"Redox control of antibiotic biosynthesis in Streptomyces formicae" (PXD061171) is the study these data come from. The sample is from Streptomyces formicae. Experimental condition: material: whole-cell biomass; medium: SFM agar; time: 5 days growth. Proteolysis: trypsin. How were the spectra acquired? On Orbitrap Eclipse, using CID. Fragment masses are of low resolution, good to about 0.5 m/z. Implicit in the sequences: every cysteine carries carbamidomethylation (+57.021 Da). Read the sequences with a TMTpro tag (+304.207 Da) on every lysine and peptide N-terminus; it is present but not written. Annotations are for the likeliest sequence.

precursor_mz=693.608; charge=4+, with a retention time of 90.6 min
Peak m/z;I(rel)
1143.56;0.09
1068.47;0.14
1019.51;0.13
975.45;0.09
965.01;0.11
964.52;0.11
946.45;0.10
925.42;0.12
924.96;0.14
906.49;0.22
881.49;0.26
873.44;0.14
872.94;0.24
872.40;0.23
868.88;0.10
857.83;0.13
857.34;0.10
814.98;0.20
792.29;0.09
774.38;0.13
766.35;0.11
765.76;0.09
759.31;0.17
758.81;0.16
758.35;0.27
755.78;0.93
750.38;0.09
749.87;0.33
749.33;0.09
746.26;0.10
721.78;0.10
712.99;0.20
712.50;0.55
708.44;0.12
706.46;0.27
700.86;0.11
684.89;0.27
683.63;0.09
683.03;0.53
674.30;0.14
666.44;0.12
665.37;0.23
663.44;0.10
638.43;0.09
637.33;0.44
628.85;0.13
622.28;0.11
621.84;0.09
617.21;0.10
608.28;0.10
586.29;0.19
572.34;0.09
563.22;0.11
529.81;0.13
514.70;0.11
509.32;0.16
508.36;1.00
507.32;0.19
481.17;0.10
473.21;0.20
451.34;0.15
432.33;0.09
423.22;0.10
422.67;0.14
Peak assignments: none made
Likeliest peptide: no confident match